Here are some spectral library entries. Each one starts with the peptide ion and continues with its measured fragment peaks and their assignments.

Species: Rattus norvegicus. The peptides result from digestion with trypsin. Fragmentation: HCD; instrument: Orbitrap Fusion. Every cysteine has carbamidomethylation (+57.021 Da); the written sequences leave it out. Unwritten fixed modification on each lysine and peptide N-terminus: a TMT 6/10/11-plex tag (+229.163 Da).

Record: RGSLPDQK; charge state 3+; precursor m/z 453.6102
167.093 46
175.119 13
184.054 5
185.092 8 PD-CO internal
188.160 5
193.639 7 b1^2
208.153 7
213.087 16 PD internal
222.144 7
230.170 100 cleaved tag
232.057 12
242.160 5
248.181 21
251.669 38
256.661 8 b3-H2O^2
265.666 24 b3^2
293.206 5
308.211 76
313.244 5
322.208 8 b4^2
329.239 5
343.255 6
344.250 6
354.225 6
358.711 8 y4^2
369.246 6
370.735 11 b5^2
376.277 55 y1
379.249 8
392.256 21
400.276 19
426.267 8 b2-NH3
428.248 71 b6^2
431.259 9
473.329 8
476.259 9
485.304 22
485.365 10
486.325 5 y2-H2O
487.309 32 y2-NH3
492.278 5 b7^2
495.288 9
501.284 17
502.331 7 a3
503.282 6
504.286 7
504.335 58 y2
512.315 5 b3-H2O
513.299 59 b3-NH3
513.361 12
530.325 14 b3
530.352 6
598.388 25
600.850 10
601.350 15 y3-H2O
602.853 10
608.372 5
615.415 37 a4
619.362 43 y3
626.383 34 b4-NH3
643.410 13 b4
716.415 28 y4
838.463 7 b6-NH3
855.489 19 b6
Confidence in the match: 99%

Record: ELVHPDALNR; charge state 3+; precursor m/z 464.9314
136.076 1
140.082 2
157.133 2
158.092 6 y1-NH3
175.119 22 y1
181.598 2
185.092 8 PD-CO internal
213.087 14 PD internal
228.134 2 LN internal
230.170 15 cleaved tag
235.119 1 HP internal
248.181 3
255.109 4
255.145 9
272.135 11 y2-NH3
272.172 3
284.124 17 PDA internal
289.162 5 y2
300.156 2 DAL internal
331.218 11 a1
340.719 2
343.185 8 y6^2
351.203 2
352.198 2
354.717 3 b4^2
358.211 2
358.230 2
359.213 54 b1
368.193 2
368.230 2
369.214 4
376.277 4
385.220 3 y3-NH3
397.208 3 PDAL internal
402.246 6 y3
402.710 2 y7-H2O^2
444.302 21 a2
456.257 5 y4-NH3
458.282 3
460.756 9 b6^2
471.294 2
471.313 4
472.297 100 b2
473.283 54 y4
496.274 2 b7^2
527.302 3
543.371 19 a3
545.314 10
570.299 2 y5-H2O
571.284 4 y5-NH3
571.365 63 b3
588.310 45 y5
630.403 3
640.387 2
658.398 5
668.336 4 y6-NH3
680.430 5 a4
685.363 39 y6
700.398 2
708.424 6 b4
771.436 5
772.435 5
774.445 4
822.422 2 y7
Confidence in the match: 99%

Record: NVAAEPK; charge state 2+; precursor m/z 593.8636
159.133 2
171.076 2
173.149 7
175.119 8
175.156 3
176.159 6
186.153 6
188.159 9
229.166 2
230.170 88 cleaved tag
230.176 4
247.197 3
248.180 7
273.212 4
285.155 3
298.176 2
299.191 2
315.203 4
316.200 3
316.218 15 a1
318.213 5
319.210 5
330.234 5
344.213 56 b1
345.197 3
358.229 10
375.256 2
376.258 2
376.276 23 y1
386.261 2
415.287 27 a2
442.298 2
443.281 32 b2
446.245 2
458.292 4
473.328 100 y2
486.287 18
486.323 4 a3
505.319 2
514.319 43 b3
557.361 9 a4
568.329 2 b4-NH3
584.360 10 y3-H2O
585.355 42 b4
602.371 28 y3
606.331 2
607.333 2
653.326 2
669.377 2
673.408 11 y4
686.403 13 a5
697.373 3 b5-NH3
701.440 4
714.398 37 b5
744.445 15 y5
754.429 2
811.389 2
811.891 3
829.459 2
843.513 5 y6
957.555 5
1028.594 10
1029.592 13
1031.602 10
Confidence in the match: 99%

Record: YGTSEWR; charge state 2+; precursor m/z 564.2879
136.076 8 imm Y
158.092 18 y1-NH3
159.092 51 imm W
173.149 4
175.119 59 y1
176.160 5
186.153 5
188.160 7
198.087 4
229.108 5
230.170 77 cleaved tag
237.123 4
247.197 18
248.181 10
255.145 17
272.172 11
298.119 4
299.150 10
327.145 13
344.172 28 y2-NH3
361.199 100 y2
365.239 14 a1
370.230 4
376.276 16
393.234 17 b1
446.245 4
450.255 10 b2
456.289 7
465.294 8
469.297 10
473.292 4
477.801 7
478.302 79
483.313 5
486.807 4
487.308 54
507.277 4
523.308 9 a3
533.293 4 b3-H2O
551.303 21 b3
555.283 4 parent-H2O^2
586.374 4
610.340 12 a4
620.325 12 b4-H2O
638.335 35 b4
644.382 5
684.431 4
699.308 4
708.404 5
709.407 19
735.341 22 y6
739.383 46 a5
749.368 9 b5-H2O
767.378 70 b5
797.470 11
800.479 7
816.479 4
898.405 19
925.461 6
952.418 11
955.427 10
969.442 44
972.452 28
973.449 36
Confidence in the match: 99%